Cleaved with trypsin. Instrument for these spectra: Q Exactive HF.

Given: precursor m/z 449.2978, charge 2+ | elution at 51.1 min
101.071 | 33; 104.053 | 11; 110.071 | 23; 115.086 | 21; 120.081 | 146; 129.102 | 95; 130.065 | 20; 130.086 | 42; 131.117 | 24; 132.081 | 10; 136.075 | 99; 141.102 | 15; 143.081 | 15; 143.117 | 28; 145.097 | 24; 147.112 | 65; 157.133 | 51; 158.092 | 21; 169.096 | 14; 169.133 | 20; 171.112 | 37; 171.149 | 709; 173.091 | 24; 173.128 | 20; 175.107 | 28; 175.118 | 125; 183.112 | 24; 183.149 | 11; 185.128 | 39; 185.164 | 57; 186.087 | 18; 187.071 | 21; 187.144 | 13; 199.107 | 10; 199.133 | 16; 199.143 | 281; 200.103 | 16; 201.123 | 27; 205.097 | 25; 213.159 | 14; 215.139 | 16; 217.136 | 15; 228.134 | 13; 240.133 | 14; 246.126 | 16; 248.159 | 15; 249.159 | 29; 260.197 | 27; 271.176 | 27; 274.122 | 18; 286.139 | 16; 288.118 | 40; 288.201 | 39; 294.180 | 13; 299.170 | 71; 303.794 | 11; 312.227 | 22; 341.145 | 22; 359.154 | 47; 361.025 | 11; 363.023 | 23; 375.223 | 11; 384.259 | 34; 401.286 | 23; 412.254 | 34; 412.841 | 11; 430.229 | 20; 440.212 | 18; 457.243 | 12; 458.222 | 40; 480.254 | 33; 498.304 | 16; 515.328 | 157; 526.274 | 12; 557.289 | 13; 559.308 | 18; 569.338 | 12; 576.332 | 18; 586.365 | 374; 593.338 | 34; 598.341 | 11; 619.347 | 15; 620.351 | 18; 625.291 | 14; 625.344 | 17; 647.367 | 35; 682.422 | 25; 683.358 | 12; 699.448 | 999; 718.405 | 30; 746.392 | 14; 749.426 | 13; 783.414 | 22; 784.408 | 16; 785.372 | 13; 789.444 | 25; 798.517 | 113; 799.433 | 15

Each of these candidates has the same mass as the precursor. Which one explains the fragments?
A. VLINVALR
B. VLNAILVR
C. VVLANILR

Option C, VVLANILR.

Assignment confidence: 99%
Fragment annotation: 157.133: int. LA-CO, 158.092: y1-NH3, 171.149: a2, 175.118: y1, 185.128: int. LA, 185.164: int. VL-CO, 186.087: int. AN, 199.143: b2, 213.159: int. VL, 228.134: int. NI, 271.176: y2-NH3, 288.201: y2, 299.170: int. LAN, 312.227: b3, 384.259: y3-NH3, 401.286: y3, 412.254: int. LANI, 498.304: y4-NH3, 515.328: y4, 569.338: y5-NH3, 586.365: y5, 682.422: y6-NH3, 699.448: y6, 798.517: y7